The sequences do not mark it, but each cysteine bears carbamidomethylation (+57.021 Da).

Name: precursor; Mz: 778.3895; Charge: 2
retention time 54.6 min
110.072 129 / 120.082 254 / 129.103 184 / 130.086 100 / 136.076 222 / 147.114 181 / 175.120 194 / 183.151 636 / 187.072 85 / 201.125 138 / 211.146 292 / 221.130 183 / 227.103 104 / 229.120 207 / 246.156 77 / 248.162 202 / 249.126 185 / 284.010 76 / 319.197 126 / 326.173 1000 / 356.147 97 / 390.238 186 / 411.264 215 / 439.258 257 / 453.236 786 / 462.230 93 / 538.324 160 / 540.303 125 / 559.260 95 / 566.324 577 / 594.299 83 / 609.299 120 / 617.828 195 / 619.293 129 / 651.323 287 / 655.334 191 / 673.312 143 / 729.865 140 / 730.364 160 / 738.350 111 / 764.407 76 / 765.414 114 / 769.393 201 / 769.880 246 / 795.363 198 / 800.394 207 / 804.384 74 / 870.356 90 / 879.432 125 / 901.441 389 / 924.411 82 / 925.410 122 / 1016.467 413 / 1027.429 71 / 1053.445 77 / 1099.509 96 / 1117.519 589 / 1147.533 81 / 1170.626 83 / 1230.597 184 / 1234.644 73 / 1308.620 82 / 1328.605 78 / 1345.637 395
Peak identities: 110.072 = imm. H; 129.103 = y1-H2O; 130.086 = y1-NH3; 147.114 = y1; 183.151 = a2; 201.125 = internal LD-CO; 211.146 = b2; 229.120 = internal LD; 248.162 = y2; 319.197 = y3; 326.173 = b3; 390.238 = y4; 411.264 = a4; 439.258 = b4; 540.303 = b5; 559.260 = y11^2; 619.293 = b12^2; 655.334 = b6; 673.312 = y13^2; 729.865 = y14^2; 730.364 = y14^2+i; 769.393 = p-H2O^2; 769.880 = p-NH3^2; 800.394 = y8; 901.441 = y9; 1016.467 = y10; 1099.509 = y11-H2O; 1117.519 = y11; 1230.597 = y12; 1308.620 = b13; 1328.605 = y13-NH3; 1345.637 = y13
Proposed sequence: PLDLTDTGSHEAATK (0.99)
Modifications: none
Calculated monoisotopic mass: 1554.7526 Da
Intensity explained: 60%
Cleavages seen: 11 of 14
Source protein: Dehydrogenase/reductase SDR family member 7 (DHRS7, Q9Y394)
Protein positions: 109-123

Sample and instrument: Source organism: Homo sapiens. Fragmented by HCD.